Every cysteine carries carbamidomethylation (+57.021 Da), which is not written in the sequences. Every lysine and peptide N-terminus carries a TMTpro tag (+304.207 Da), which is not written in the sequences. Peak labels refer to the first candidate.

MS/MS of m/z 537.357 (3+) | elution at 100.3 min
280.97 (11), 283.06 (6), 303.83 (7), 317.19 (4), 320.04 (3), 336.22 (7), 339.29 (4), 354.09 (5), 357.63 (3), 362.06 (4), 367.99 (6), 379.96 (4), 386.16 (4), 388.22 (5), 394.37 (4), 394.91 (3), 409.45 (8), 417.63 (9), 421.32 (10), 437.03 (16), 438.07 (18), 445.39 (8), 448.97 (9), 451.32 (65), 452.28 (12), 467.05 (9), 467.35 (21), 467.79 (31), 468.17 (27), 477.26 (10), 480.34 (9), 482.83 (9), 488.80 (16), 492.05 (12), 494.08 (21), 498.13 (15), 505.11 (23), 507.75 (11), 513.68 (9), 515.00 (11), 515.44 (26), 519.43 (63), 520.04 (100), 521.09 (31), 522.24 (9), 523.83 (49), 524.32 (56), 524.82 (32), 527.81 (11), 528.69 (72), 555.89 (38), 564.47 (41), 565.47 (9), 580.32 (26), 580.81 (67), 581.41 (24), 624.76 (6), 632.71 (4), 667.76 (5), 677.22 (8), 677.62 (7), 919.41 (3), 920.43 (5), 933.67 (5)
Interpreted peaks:
y1 +K: 451.32
y2 +L: 564.47
y3 +L: 677.62
y3²⁺: 339.29
y7²⁺: 515.44
b1 +Y: 468.17
b6: 933.67
b6²⁺: 467.79
b7²⁺ +L: 524.32
b8²⁺ +L: 580.81
y1 iso1: 452.28
y2 iso1: 565.47
First choice: YLLPAALLK, 0.90
Modified residues: only the fixed ones
Chemical formula: C66[13C]14H134N12[15N]4O17
Calculated monoisotopic mass: 1609.0464 Da
Share of listed intensity explained: 30%
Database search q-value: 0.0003
Precursor neutral mass: 1609.049 Da
Order taken from the database: L3-A6

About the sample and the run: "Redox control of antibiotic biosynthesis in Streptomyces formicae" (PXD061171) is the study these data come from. In terms of species, the sample is from Streptomyces formicae. Recorded for this sample: material: whole-cell biomass; medium: SFM agar; time: 5 days growth. Peptides were generated by digestion with trypsin. Acquisition details: instrument Orbitrap Eclipse, fragmentation CID. Fragment masses are of low resolution, good to about 0.5 m/z.